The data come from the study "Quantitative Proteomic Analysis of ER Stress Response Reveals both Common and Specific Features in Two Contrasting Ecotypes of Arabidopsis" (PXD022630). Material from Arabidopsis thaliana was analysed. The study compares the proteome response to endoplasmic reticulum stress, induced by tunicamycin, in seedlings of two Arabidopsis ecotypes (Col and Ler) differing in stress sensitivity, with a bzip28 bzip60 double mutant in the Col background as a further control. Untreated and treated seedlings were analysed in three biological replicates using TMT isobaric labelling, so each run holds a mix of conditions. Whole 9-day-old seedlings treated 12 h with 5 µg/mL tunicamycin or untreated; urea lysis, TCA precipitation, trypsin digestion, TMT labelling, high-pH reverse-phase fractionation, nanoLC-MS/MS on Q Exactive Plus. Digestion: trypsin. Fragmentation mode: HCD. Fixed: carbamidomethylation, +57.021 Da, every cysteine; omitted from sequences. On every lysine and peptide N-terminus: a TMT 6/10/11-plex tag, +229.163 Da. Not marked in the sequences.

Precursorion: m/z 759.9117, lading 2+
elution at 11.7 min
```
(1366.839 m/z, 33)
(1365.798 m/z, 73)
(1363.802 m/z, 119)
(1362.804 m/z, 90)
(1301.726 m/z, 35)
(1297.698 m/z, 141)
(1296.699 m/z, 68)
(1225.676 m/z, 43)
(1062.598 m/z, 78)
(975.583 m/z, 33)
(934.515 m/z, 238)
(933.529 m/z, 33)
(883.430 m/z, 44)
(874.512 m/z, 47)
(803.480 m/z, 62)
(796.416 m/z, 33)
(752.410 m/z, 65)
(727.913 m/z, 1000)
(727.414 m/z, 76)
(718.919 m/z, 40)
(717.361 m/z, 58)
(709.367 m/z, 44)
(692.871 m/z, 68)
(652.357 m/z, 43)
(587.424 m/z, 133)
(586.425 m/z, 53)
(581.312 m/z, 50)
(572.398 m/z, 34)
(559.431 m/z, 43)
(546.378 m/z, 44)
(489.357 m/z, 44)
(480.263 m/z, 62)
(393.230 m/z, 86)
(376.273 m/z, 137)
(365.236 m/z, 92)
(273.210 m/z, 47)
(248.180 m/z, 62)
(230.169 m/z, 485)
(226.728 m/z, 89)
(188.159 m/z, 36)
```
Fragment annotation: whole tag = 230.169, a1+ = 365.236, y1+ = 376.273, b1+ = 393.230, b2+ = 480.263, y2+ = 489.357, y3-CH4SO+ = 572.398, b3+ = 581.312, b5+ = 709.367, p-CH4SO++ = 727.913, y6-CH4SO+ = 803.480, y7-CH4SO+ = 874.512, b7+ = 883.430, y9-CH4SO+ = 1062.598
Top hit: YSTAGSSM(ox)LK, probability 99%
PTMs: oxidation on M8
Calculated monoisotopic mass: 1517.8165 Da
Explained intensity: 56%
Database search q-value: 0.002
Residues whose order the peaks leave open: A4-G5